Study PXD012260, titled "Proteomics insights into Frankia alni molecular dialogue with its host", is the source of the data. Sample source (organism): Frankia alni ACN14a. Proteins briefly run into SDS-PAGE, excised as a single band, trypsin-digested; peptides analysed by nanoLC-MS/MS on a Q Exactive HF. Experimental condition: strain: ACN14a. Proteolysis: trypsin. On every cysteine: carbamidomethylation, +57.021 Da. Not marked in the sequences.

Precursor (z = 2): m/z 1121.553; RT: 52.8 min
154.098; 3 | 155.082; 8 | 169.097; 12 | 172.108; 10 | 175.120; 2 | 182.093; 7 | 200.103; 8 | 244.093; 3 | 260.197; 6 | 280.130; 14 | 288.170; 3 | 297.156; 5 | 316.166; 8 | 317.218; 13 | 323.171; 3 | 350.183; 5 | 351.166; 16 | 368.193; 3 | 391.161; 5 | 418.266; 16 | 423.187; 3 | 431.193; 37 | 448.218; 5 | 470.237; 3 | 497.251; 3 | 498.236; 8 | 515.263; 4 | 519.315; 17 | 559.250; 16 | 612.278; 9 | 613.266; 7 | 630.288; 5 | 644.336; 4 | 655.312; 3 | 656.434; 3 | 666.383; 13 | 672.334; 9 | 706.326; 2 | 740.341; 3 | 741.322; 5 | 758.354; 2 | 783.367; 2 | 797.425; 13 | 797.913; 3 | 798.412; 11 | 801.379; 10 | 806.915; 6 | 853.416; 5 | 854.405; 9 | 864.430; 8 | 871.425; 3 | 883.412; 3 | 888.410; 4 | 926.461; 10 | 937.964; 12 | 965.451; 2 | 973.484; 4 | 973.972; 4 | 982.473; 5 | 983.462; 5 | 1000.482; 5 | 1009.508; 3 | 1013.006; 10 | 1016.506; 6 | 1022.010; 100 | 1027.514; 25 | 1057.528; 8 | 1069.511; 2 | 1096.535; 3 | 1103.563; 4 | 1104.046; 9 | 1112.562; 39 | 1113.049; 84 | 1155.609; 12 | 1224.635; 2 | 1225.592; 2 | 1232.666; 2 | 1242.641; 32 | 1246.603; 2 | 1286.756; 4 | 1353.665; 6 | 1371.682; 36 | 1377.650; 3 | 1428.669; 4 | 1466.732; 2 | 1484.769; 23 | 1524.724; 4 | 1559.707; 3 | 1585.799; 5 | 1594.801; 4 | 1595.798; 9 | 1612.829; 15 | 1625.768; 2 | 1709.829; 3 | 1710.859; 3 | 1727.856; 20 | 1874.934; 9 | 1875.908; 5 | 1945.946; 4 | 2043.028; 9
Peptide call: QAPAFDQLESKTEMFTTGIK
Estimated confidence: 99%
Modifications: none | Chemical formula: C99H156N24O33S | Theoretical neutral mass: 2241.0987 Da | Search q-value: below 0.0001 | Stretches of unproven order: I19-K20
Annotated peaks:
- internal AP, 169.097
- a2, 172.108
- b2-H2O, 182.093
- b2, 200.103
- internal DQ, 244.093
- y2, 260.197
- b3-NH3, 280.130
- b3, 297.156
- internal PAF, 316.166
- y3, 317.218
- b4-H2O, 350.183
- b4-NH3, 351.166
- b4, 368.193
- internal FDQ, 391.161
- y4, 418.266
- internal PAFD, 431.193
- b5-H2O, 497.251
- b5-NH3, 498.236
- b5, 515.263
- y5, 519.315
- internal PAFDQ, 559.250
- b6-H2O, 612.278
- b6-NH3, 613.266
- b6, 630.288
- y6, 666.383
- internal PAFDQL, 672.334
- b7-H2O, 740.341
- b7-NH3, 741.322
- b7, 758.354
- y7, 797.425
- y14-H2O++, 797.913
- y14++, 806.915
- b8-H2O, 853.416
- b8-NH3, 854.405
- y15++, 864.430
- b8, 871.425
- y8, 926.461
- y16++, 937.964
- y17++, 973.484
- b9-H2O, 982.473
- b9, 1000.482
- y9-H2O, 1009.508
- y18-H2O++, 1013.006
- y18++, 1022.010
- y9, 1027.514
- y19++, 1057.528
- precursor-H2O++, 1112.562
- precursor-NH3++, 1113.049
- y10, 1155.609
- y11-H2O, 1224.635
- y11, 1242.641
- y12-H2O, 1353.665
- y12, 1371.682
- b13-NH3, 1428.669
- y13, 1484.769
- b14-NH3, 1559.707
- y14-NH3, 1595.798
- y14, 1612.829
- y15-H2O, 1709.829
- y15, 1727.856
- y16, 1874.934
- y17, 1945.946
- y18, 2043.028